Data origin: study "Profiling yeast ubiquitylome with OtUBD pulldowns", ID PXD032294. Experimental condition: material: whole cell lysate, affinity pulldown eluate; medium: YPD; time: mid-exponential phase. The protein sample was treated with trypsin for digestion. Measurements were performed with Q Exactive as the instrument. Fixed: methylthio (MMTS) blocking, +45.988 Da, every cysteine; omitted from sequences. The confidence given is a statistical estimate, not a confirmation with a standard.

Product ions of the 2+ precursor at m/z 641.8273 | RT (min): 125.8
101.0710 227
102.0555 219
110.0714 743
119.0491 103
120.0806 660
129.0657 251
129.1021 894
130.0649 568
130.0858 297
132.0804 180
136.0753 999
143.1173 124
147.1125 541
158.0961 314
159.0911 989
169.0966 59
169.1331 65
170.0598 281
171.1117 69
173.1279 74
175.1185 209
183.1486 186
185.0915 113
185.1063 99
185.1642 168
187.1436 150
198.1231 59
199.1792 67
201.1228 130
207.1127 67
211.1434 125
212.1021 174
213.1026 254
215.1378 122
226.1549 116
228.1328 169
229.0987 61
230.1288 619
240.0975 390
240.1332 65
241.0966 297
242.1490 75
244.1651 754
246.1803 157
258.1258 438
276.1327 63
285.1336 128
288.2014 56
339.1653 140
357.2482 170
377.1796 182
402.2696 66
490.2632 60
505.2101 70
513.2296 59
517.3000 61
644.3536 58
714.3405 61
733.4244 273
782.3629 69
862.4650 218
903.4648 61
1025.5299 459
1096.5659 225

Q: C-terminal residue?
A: K = lysine.

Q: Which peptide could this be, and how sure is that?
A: WAYETFQLPK, 99%

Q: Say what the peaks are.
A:
immonium Q	101.0710
immonium E	102.0555
immonium F	120.0806
y(1)-H2O	129.1021
y(1)-NH3	130.0858
immonium Y	136.0753
y(1)	147.1125
immonium W	159.0911
internal-LP-CO	183.1486
internal-LP	211.1434
y(2)-H2O	226.1549
a(2)	230.1288
internal-QL	242.1490
y(2)	244.1651
b(2)	258.1258
internal-FQ	276.1327
y(3)	357.2482
internal-TFQ	377.1796
internal-TFQL	490.2632
y(6)	733.4244
y(7)	862.4650
y(8)	1025.5299
y(9)	1096.5659

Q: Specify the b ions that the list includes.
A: b2.